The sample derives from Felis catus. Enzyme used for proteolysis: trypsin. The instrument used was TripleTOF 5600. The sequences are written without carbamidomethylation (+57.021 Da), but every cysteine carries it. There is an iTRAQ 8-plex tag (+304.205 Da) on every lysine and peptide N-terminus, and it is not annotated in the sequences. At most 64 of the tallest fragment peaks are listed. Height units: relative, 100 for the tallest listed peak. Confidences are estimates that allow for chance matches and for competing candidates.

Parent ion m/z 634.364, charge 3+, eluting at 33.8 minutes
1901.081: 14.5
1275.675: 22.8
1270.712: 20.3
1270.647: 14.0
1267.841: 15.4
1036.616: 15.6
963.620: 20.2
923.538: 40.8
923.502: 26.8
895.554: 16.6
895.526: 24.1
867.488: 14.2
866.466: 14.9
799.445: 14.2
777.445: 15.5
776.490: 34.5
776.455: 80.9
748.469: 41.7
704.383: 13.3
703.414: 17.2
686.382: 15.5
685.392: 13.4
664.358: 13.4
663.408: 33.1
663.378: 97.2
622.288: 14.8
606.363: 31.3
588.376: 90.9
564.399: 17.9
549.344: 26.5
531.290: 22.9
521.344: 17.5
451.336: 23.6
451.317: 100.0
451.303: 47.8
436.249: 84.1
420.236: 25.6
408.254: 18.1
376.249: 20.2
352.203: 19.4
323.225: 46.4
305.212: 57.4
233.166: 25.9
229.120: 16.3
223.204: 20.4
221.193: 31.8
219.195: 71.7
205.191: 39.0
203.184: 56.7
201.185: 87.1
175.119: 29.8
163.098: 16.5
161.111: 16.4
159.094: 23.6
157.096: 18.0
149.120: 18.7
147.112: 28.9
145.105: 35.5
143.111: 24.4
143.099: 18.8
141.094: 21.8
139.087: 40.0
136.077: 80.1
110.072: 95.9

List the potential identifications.
MIGGLFIYNHK (firm, 99%)

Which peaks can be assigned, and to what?
451.317 = y1; 588.376 = y2; 436.249 = b1; 549.344 = b2; 606.363 = b3; 663.378 = b4; 776.455 = b5; 923.538 = b6; 1036.616 = b7; 685.392 = y3-NH3; 408.254 = a1; 521.344 = a2; 748.469 = a5; 1901.081 = precursor; 110.072 = imm H; 136.077 = imm Y; 305.212 = whole tag

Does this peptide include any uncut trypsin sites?
Zero.

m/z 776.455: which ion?
Ion: b5. m/z: 776.455. Corresponds to the first 5 residues (MIGGL), charge 1+.